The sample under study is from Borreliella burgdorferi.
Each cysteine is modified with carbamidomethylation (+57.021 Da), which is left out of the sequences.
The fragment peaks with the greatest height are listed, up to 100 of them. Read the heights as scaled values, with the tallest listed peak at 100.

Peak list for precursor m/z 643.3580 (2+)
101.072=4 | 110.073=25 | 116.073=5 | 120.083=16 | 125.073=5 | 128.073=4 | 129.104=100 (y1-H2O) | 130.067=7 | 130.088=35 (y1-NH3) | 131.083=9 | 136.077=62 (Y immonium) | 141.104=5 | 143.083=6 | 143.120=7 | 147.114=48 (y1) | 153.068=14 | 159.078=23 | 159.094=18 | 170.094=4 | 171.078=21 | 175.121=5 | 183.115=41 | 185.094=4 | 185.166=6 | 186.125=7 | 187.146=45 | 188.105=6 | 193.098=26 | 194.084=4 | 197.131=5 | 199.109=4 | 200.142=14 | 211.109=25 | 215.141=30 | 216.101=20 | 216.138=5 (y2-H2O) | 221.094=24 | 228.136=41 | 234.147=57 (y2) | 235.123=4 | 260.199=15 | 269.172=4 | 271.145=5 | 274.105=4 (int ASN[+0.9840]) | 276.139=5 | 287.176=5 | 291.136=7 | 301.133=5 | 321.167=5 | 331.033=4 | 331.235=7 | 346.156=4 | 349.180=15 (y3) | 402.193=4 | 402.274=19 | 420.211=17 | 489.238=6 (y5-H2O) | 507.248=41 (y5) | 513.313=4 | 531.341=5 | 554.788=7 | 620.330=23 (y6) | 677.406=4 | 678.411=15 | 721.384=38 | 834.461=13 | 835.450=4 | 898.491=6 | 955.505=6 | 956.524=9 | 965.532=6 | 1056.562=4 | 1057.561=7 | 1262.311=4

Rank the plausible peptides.
ILLYYLASN[+0.9840]SK
Chance of being right: 0.98